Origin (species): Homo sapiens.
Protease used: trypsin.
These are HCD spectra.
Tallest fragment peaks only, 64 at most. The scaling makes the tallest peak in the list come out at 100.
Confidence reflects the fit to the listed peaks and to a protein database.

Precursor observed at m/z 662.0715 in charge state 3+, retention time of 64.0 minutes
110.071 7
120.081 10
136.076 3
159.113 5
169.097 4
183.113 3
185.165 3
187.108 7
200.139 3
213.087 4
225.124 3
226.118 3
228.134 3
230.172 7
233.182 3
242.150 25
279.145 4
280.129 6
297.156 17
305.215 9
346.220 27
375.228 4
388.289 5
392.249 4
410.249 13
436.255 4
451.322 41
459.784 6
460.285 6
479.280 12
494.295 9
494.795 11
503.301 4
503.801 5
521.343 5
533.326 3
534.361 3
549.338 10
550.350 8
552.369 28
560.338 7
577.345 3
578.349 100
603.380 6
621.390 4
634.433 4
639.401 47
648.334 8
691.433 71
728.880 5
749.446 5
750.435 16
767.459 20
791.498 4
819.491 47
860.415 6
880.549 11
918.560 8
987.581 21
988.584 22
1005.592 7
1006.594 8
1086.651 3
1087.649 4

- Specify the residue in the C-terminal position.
  Lysine, written K.

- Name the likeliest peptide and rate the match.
  [+304.2071]-SSVLQVSVLQSTK[+304.2071], probability 99%

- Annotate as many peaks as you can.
  159.113  internal-SV-CO
169.097  internal-SV-H2O
187.108  internal-SV
200.139  internal-QV-CO
228.134  internal-QV
242.150  internal-LQ
305.215  cleaved tag
375.228  y_4-H2O++
392.249  b_1+
451.322  y_1+
479.280  b_2+
534.361  y_2-H2O+
550.350  a_3+
552.369  y_2+
560.338  b_3-H2O+
578.349  b_3+
621.390  y_3-H2O+
639.401  y_3+
691.433  b_4+
749.446  y_4-H2O+
750.435  y_4-NH3+
767.459  y_4+
791.498  a_5+
819.491  b_5+
880.549  y_5+
918.560  b_6+
987.581  b_7-H2O+
988.584  b_7-H2O+ 13C
1005.592  b_7+
1006.594  b_7+ 13C
1086.651  b_8-H2O+
1087.649  b_8-H2O+ 13C

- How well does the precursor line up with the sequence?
  Theory gives m/z 662.0693; the error is then +3.3 ppm.

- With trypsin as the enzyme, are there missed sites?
  None.

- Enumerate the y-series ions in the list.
  y1, y2, y3, y4 and y5.